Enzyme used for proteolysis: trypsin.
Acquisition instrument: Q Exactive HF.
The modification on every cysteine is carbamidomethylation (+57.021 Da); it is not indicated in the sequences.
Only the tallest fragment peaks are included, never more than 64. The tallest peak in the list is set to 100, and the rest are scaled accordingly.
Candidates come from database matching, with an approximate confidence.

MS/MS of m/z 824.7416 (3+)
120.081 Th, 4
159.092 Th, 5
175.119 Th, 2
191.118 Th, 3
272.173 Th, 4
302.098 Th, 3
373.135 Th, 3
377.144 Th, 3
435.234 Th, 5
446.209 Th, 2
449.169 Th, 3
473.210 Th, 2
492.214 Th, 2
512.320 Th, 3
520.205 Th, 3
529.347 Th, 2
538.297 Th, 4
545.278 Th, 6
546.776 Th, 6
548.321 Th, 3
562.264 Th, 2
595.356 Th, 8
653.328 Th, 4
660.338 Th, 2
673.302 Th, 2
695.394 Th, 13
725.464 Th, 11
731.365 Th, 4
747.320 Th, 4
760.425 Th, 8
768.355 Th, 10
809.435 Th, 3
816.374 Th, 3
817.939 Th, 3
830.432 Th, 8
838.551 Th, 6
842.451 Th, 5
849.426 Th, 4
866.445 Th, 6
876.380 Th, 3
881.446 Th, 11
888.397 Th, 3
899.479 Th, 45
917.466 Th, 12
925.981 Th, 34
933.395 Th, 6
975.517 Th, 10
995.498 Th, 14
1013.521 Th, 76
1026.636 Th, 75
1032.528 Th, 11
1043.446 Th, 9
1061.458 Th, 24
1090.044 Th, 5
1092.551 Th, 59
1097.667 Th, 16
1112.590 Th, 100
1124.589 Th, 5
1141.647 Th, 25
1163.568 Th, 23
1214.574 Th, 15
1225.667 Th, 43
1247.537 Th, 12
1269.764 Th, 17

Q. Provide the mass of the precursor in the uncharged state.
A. Computed: 2471.203 Da. Method: (m/z − 1.00728) × 3.

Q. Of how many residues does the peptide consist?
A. 22 residues long.

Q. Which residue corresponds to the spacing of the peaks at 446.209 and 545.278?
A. They sit 99.069 apart, and that matches valine (V) (residue mass 99.068).

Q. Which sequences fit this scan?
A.
  M(ox)IQGVSDEGAGWIVNGFFLYPR - 0.99

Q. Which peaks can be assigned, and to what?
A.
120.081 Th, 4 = immonium F
159.092 Th, 5 = immonium W
175.119 Th, 2 = y1
191.118 Th, 3 = none
272.173 Th, 4 = y2
302.098 Th, 3 = internal-DEG
373.135 Th, 3 = internal-DEGA
377.144 Th, 3 = none
435.234 Th, 5 = y3
446.209 Th, 2 = b4
449.169 Th, 3 = none
473.210 Th, 2 = none
492.214 Th, 2 = none
512.320 Th, 3 = none
520.205 Th, 3 = none
529.347 Th, 2 = none
538.297 Th, 4 = none
545.278 Th, 6 = b5
546.776 Th, 6 = none
548.321 Th, 3 = y4
562.264 Th, 2 = none
595.356 Th, 8 = none
653.328 Th, 4 = none
660.338 Th, 2 = none
673.302 Th, 2 = none
695.394 Th, 13 = y5
725.464 Th, 11 = none
731.365 Th, 4 = none
747.320 Th, 4 = none
760.425 Th, 8 = none
768.355 Th, 10 = none
809.435 Th, 3 = none
816.374 Th, 3 = none
817.939 Th, 3 = none
830.432 Th, 8 = none
838.551 Th, 6 = none
842.451 Th, 5 = y6
849.426 Th, 4 = none
866.445 Th, 6 = none
876.380 Th, 3 = b8
881.446 Th, 11 = none
888.397 Th, 3 = none
899.479 Th, 45 = y7
917.466 Th, 12 = none
925.981 Th, 34 = none
933.395 Th, 6 = b9
975.517 Th, 10 = none
995.498 Th, 14 = none
1013.521 Th, 76 = y8
1026.636 Th, 75 = none
1032.528 Th, 11 = none
1043.446 Th, 9 = b11-18
1061.458 Th, 24 = b11
1090.044 Th, 5 = none
1092.551 Th, 59 = none
1097.667 Th, 16 = none
1112.590 Th, 100 = y9
1124.589 Th, 5 = none
1141.647 Th, 25 = none
1163.568 Th, 23 = none
1214.574 Th, 15 = none
1225.667 Th, 43 = y10
1247.537 Th, 12 = b12
1269.764 Th, 17 = none